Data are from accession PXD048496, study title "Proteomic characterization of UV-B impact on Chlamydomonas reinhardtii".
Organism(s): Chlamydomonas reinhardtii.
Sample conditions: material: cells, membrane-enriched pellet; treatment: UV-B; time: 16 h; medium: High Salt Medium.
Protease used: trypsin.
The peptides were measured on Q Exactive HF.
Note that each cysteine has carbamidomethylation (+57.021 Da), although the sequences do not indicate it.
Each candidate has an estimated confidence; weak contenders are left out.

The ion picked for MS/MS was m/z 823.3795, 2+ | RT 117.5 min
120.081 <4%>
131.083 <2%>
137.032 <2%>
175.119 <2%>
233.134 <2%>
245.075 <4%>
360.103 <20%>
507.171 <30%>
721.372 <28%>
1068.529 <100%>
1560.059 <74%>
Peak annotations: [(175.119, "y1"), (245.075, "b2"), (360.103, "b3"), (507.171, "b4"), (120.081, "Imm-F")]
Putative peptide: (+27.99)-SEDFAYAIMSNLTR
Conf.: 0.40
Next best: none of these, 0.60